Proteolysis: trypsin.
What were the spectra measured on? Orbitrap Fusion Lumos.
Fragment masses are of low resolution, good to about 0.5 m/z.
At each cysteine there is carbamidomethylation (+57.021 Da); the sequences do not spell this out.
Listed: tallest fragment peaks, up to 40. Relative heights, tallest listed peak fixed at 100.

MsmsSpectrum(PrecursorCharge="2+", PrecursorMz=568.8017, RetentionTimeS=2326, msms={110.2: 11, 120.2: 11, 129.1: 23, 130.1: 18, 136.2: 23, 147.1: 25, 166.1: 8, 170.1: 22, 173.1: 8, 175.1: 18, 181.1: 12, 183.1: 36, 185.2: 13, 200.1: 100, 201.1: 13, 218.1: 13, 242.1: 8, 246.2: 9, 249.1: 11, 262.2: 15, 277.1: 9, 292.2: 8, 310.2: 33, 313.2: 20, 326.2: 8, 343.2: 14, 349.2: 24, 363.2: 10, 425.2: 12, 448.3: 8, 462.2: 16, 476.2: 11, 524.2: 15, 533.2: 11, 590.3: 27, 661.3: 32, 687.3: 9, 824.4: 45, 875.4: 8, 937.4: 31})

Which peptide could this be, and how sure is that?
AQIYAGALSDK
Reliability: near certain, 99%

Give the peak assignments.
129.1	y1-H2O
136.2	Y immonium
147.1	y1
183.1	b2-NH3
200.1	b2
262.2	y2
313.2	b3
349.2	y3
448.3	a4
462.2	y4
476.2	b4
533.2	y5
590.3	y6
661.3	y7
824.4	y8
875.4	b9
937.4	y9

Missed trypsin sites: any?
Zero missed sites.